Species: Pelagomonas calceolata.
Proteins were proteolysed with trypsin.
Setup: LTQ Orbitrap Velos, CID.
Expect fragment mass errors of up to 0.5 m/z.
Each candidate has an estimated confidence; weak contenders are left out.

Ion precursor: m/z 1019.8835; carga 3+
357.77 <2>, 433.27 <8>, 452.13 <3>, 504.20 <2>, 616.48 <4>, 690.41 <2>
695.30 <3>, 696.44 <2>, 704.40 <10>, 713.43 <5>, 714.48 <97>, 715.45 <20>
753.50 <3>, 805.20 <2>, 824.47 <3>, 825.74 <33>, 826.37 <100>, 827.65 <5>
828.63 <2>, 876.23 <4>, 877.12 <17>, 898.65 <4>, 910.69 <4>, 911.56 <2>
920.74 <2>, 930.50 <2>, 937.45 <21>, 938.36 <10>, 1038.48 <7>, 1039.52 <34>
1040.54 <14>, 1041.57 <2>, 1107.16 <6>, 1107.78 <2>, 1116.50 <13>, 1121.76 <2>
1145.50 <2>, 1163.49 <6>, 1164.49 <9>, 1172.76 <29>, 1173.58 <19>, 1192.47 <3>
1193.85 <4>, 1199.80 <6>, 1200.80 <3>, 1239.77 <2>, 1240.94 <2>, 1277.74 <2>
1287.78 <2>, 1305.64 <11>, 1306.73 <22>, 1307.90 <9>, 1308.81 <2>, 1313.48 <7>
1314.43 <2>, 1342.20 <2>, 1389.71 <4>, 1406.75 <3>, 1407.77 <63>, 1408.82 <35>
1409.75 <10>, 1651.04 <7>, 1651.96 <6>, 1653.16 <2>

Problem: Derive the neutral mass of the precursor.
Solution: In daltons, 3056.629, from (m/z − 1.00728) × 3.

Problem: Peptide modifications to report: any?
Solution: Yes, list a TMT 6/10/11-plex tag on the N-terminus and a TMT 6/10/11-plex tag on K24.

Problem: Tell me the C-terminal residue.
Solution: It is lysine (K).

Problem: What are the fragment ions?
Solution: y2 +GK(+229.16) (433.27), y5 +PLA (714.48), y5++ (357.77), y6 +I (827.65), y7 +A (898.65), y9 +WD (1199.80), y13 (1651.04), y13++ (826.37), b4 (690.41), b7 +GYE (1039.52), b10 +PGL (1306.73), b11 +T (1407.77), b11++ (704.40), b18++ (1116.50), b19++ +I (1172.76), b11-H2O (1389.71), b18-H2O++ (1107.16), y5 13C (715.45), y6 13C (828.63), b7 13C (1040.54), y9 13C (1200.80), b10 13C (1307.90), b11 13C (1408.82), y13 13C (1651.96)

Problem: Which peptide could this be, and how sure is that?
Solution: (+229.16)-LPYSGYEPGLTPPEQWDAIPLAGK(+229.16) 0.99

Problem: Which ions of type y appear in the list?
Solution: y2, y5, y6, y7, y9 and y13.